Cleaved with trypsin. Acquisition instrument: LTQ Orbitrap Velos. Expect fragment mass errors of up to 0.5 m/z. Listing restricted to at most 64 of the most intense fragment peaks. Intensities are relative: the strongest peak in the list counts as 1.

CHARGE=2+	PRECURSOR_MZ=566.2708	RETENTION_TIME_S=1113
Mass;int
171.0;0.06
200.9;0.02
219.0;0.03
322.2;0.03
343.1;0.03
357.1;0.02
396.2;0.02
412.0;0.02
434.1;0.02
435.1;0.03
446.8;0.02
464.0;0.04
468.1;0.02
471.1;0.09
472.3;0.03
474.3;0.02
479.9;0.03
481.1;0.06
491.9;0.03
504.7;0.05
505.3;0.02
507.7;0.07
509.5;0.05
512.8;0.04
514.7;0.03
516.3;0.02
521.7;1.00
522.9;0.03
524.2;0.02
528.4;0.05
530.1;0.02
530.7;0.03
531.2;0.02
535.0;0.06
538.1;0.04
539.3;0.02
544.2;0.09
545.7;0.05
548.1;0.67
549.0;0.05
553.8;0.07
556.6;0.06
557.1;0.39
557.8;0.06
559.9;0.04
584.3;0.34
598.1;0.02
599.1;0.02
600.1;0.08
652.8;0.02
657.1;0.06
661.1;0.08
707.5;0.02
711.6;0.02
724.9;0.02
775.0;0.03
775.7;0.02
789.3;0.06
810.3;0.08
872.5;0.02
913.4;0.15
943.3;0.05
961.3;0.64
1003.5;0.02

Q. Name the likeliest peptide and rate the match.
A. AVGDKLPECEA 0.99

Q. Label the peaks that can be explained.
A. b2+ (171.0); y2+ (219.0); b4+ (343.1); b5+ (471.1); y9++ (481.1); b10++ or y10-H2O++ (521.7); y5-H2O+ (530.1); y10++ (530.7); y5+ (548.1); y5+ isotope (549.0); p-H2O++ (557.1); b6+ (584.3); y6+ (661.1); y7+ (789.3); b8+ (810.3); b9+ (913.4); y9-H2O+ (943.3); y9+ (961.3)